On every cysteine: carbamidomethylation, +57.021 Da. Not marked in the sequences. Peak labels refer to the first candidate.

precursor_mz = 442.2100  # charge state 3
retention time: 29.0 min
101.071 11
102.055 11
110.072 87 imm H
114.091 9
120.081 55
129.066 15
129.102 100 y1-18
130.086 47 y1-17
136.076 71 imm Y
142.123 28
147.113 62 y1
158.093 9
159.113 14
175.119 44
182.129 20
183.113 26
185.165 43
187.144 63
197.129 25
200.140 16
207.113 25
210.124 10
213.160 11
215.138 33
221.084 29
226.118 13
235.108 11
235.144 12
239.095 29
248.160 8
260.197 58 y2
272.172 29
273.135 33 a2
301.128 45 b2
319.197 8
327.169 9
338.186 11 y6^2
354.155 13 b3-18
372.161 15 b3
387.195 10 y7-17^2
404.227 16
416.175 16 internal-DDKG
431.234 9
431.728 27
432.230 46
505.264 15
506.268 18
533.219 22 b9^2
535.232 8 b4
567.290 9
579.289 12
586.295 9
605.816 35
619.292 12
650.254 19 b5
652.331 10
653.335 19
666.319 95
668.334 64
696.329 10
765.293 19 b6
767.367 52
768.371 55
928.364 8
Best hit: HYAYDDKGDLK
ID confidence: 99%
Also possible: none
Error: -1.0 ppm
Explained intensity: 36%
Bond coverage: 7 of 10
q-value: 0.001

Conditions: The protease used was trypsin. The mass spectrometer used was Q Exactive HF, with HCD as the fragmentation method.